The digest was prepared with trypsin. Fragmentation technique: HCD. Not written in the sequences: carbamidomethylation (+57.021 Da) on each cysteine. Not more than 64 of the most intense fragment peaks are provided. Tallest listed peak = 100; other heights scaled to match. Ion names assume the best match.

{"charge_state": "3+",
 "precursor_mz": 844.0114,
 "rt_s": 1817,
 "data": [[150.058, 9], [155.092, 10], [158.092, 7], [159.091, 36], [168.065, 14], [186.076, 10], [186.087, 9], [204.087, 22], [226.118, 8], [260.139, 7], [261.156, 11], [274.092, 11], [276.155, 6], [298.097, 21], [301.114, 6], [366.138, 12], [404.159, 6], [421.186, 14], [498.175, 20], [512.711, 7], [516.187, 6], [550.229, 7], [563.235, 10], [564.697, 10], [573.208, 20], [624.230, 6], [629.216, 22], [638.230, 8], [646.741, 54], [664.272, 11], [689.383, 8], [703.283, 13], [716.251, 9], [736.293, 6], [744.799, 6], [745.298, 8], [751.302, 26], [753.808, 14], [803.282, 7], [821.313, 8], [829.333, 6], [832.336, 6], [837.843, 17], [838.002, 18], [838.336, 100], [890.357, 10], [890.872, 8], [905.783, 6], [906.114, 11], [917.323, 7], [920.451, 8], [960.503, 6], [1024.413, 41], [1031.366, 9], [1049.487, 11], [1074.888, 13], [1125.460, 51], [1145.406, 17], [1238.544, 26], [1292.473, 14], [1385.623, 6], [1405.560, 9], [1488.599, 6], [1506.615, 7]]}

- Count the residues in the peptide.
  Its length is 21 residues.

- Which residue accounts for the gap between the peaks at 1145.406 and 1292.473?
  Difference 147.067, in line with phenylalanine (F) (residue mass 147.068).

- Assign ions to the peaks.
  immonium W (159.091), y2+ (261.156), b2+ (298.097), y3-NH3+ (404.159), y3+ (421.186), b4+ (498.175), y8++ (512.711), b9++ (516.187), y4+ (550.229), y9++ (563.235), b10-NH3++ (564.697), b10++ (573.208), b5+ (629.216), b11-NH3++ (638.230), b11++ (646.741), y5+ (664.272), b12++ (703.283), b6+ (716.251), b13-H2O++ (744.799), b13-NH3++ (745.298), y6+ (751.302), b13++ (753.808), b7+ (803.282), y7-NH3+ (821.313), b14-H2O++ (837.843), p-H2O+++ (838.002), y7+ (838.336), b15++ (890.357), b8+ (917.323), y8+ (1024.413), b9+ (1031.366), y9+ (1125.460), b10+ (1145.406), y10+ (1238.544), b11+ (1292.473), y11+ (1385.623), b12+ (1405.560), b13-H2O+ (1488.599), b13+ (1506.615)

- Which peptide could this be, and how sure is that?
  HCAEMSSNNNFLTWSSNECNK
Posterior probability: 99%

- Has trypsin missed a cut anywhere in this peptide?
  None were missed.